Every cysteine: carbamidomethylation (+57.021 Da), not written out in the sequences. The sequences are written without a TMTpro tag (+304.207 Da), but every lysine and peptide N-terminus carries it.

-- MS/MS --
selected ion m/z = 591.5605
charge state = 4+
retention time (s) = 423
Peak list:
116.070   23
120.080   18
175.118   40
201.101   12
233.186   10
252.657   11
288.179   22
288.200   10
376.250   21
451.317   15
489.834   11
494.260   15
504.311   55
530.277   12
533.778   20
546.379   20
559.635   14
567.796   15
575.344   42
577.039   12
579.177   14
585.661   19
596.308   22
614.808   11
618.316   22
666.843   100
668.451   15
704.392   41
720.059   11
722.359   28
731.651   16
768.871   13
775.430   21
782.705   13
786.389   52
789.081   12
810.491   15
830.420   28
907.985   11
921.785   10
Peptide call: AQAEAQQPTFDALRDELR
Assignment confidence: 0.99
Elemental formula: C95[13C]7H164N28[15N]2O34 | Calculated mass: 2362.2202 Da | Precursor mass error: -3.1 ppm | Explained intensity: 61% | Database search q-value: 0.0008 | Precursor neutral mass: 2362.213 Da
Explained peaks:
imm(F)	120.080
y1+	175.118
y2+	288.200
b1+	376.250
y8++	494.260
b2+	504.311
y13+++	530.277
y9++	567.796
b3+	575.344
y10++	618.316
y11++	666.843
b4+	704.392
y12-NH3++	722.359
b5+	775.430
y13-NH3++	786.389
y14++	830.420
b14-NH3++	907.985

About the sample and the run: The specimen is from Homo sapiens. The digesting enzyme was trypsin. Run on Orbitrap Astral, fragmented with HCD.